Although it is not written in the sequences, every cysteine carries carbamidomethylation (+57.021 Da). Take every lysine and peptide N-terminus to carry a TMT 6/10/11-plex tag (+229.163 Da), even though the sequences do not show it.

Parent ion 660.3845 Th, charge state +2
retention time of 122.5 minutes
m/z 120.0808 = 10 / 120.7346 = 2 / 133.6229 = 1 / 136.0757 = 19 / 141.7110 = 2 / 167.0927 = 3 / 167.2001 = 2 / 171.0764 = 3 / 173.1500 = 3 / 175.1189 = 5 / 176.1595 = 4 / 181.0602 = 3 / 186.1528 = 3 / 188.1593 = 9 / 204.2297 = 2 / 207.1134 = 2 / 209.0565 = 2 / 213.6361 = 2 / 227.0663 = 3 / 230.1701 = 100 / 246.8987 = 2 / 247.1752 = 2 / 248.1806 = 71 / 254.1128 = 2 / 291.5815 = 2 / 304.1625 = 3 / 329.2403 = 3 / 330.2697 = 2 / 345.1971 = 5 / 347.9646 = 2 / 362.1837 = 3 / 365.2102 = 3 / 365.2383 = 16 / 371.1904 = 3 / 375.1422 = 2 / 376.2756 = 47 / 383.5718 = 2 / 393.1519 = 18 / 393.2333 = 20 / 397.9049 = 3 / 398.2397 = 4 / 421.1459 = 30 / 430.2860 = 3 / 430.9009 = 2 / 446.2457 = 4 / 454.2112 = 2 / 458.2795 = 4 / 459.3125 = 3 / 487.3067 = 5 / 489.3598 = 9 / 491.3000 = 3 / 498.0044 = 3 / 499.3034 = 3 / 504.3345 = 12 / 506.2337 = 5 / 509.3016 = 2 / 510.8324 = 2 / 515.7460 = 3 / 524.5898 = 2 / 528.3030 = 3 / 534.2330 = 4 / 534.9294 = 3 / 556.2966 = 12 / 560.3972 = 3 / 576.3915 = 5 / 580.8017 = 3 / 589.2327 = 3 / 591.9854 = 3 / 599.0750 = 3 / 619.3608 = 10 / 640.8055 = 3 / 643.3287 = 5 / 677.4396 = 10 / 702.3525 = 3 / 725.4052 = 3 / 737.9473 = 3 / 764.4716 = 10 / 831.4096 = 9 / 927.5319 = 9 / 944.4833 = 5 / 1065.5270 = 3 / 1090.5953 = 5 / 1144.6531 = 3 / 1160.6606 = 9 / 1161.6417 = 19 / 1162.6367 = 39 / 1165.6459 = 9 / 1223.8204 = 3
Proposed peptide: YYSTSLK
How sure: 99%
Precursor error: +0.5 ppm | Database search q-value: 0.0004 | Protein: Immunoglobulin heavy variable 2-70 (IGHV2-70, P01814) | Protein positions: 79-85 | Precursor neutral mass: 1318.754 Da | Order not fixed by the main ion series: none
Peak annotations: 136.0757 -> imm Y; 230.1701 -> whole tag; 365.2383 -> a1; 376.2756 -> y1; 393.2333 -> b1; 489.3598 -> y2; 528.3030 -> a2; 556.2966 -> b2; 576.3915 -> y3; 643.3287 -> b3; 677.4396 -> y4; 764.4716 -> y5; 831.4096 -> b5; 927.5319 -> y6

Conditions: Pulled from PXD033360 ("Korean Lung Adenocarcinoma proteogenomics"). Source organism: Homo sapiens. Experimental condition: material: lung tissue; clinical group: never-smoker lung adenocarcinoma without EGFR or ALK alteration; extract: tryptic peptides, high-pH reversed-phase fraction, global proteome; fraction: 8. Digested with trypsin. Data were collected with HCD fragmentation on Q Exactive.